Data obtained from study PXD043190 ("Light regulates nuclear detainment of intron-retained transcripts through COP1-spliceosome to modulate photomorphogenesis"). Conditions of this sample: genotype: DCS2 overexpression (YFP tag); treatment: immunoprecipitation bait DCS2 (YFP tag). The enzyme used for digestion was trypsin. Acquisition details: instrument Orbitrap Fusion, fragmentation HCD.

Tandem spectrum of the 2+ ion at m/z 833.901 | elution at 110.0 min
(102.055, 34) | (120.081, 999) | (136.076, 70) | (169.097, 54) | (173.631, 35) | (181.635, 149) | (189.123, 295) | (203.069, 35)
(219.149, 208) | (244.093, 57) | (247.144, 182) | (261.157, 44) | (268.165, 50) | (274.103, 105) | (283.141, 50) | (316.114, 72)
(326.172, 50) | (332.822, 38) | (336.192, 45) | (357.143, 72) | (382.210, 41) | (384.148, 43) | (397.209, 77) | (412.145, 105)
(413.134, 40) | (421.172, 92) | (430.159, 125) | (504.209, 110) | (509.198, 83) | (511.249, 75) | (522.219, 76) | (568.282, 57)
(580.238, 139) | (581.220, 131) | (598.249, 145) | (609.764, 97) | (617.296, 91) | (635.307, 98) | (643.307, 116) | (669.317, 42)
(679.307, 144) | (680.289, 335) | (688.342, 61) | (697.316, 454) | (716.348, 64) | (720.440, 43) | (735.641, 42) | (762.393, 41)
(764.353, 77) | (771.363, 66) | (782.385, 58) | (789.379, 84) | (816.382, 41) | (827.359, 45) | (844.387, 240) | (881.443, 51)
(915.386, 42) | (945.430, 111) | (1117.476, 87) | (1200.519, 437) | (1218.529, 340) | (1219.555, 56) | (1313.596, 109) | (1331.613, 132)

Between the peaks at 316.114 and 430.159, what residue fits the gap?
Here the gap is 114.045, a match for asparagine (N) with its residue mass of 114.043.

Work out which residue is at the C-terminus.
A = alanine.

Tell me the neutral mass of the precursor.
1665.787 Da, where the mass equals 2 times (m/z − 1.00728).

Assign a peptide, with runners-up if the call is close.
EGENPAVFTGDTLFVA - almost certain, 99%

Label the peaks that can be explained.
102.055 -> a1+ | 120.081 -> imm. F | 169.097 -> internal PA | 189.123 -> y2+ | 219.149 -> internal VF-CO | 244.093 -> internal EN | 247.144 -> internal VF | 268.165 -> internal PAV | 274.103 -> internal TGD | 283.141 -> internal NPA | 316.114 -> b3+ | 336.192 -> y3+ | 382.210 -> internal NPAV | 412.145 -> b4-H2O+ | 413.134 -> b4-NH3+ | 421.172 -> internal FTGD | 430.159 -> b4+ | 509.198 -> b5-H2O+ | 580.238 -> b6-H2O+ | 581.220 -> b6-NH3+ | 598.249 -> b6+ | 669.317 -> a7+ | 679.307 -> b7-H2O+ | 680.289 -> b7-NH3+ | 697.316 -> b7+ | 827.359 -> b8-NH3+ | 844.387 -> b8+ | 945.430 -> b9+ | 1117.476 -> b11+ | 1200.519 -> b12-H2O+ | 1218.529 -> b12+ | 1313.596 -> b13-H2O+ | 1331.613 -> b13+